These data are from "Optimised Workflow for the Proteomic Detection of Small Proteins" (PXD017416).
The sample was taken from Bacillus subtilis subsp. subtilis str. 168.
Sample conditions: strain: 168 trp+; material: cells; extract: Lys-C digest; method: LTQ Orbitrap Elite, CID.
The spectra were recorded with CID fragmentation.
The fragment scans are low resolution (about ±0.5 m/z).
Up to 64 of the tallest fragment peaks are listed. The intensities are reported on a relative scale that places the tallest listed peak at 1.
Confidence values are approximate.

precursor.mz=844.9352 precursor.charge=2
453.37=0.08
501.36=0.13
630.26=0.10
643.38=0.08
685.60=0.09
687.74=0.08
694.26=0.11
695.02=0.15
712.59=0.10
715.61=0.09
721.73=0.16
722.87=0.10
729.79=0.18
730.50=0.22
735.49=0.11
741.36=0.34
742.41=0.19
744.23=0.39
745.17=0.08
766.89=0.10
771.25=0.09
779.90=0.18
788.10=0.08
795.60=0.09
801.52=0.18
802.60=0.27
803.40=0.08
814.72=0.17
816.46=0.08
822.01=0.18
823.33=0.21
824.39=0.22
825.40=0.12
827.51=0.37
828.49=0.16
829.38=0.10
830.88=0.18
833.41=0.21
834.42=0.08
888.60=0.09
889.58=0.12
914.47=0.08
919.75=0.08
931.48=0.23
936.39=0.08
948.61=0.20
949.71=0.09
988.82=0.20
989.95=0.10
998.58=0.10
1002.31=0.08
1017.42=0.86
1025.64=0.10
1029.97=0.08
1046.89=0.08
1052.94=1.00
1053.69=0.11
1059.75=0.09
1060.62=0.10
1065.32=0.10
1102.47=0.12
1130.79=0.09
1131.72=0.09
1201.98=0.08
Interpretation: VC[Carbamidomethyl]LDGPVFK[Carbamyl]AQEVAL - likely
Explained peaks:
453.37=0.08 (unassigned)
501.36=0.13 (unassigned)
630.26=0.10 (y(6))
643.38=0.08 (unassigned)
685.60=0.09 (unassigned)
687.74=0.08 (unassigned)
694.26=0.11 (unassigned)
695.02=0.15 (unassigned)
712.59=0.10 (unassigned)
715.61=0.09 (y(13)++)
721.73=0.16 (unassigned)
722.87=0.10 (unassigned)
729.79=0.18 (unassigned)
730.50=0.22 (unassigned)
735.49=0.11 (unassigned)
741.36=0.34 (b(7))
742.41=0.19 (b(7) isotope)
744.23=0.39 (b(13)++)
745.17=0.08 (unassigned)
766.89=0.10 (unassigned)
771.25=0.09 (unassigned)
779.90=0.18 (unassigned)
788.10=0.08 (unassigned)
795.60=0.09 (y(14)++)
801.52=0.18 (y(7))
802.60=0.27 (unassigned)
803.40=0.08 (unassigned)
814.72=0.17 (unassigned)
816.46=0.08 (unassigned)
822.01=0.18 (unassigned)
823.33=0.21 (unassigned)
824.39=0.22 (unassigned)
825.40=0.12 (unassigned)
827.51=0.37 (unassigned)
828.49=0.16 (unassigned)
829.38=0.10 (unassigned)
830.88=0.18 (unassigned)
833.41=0.21 (unassigned)
834.42=0.08 (unassigned)
888.60=0.09 (b(8))
889.58=0.12 (unassigned)
914.47=0.08 (unassigned)
919.75=0.08 (unassigned)
931.48=0.23 (unassigned)
936.39=0.08 (unassigned)
948.61=0.20 (y(8))
949.71=0.09 (y(8) isotope)
988.82=0.20 (unassigned)
989.95=0.10 (unassigned)
998.58=0.10 (unassigned)
1002.31=0.08 (unassigned)
1017.42=0.86 (unassigned)
1025.64=0.10 (unassigned)
1029.97=0.08 (unassigned)
1046.89=0.08 (unassigned)
1052.94=1.00 (unassigned)
1053.69=0.11 (unassigned)
1059.75=0.09 (b(9))
1060.62=0.10 (unassigned)
1065.32=0.10 (unassigned)
1102.47=0.12 (unassigned)
1130.79=0.09 (b(10))
1131.72=0.09 (unassigned)
1201.98=0.08 (unassigned)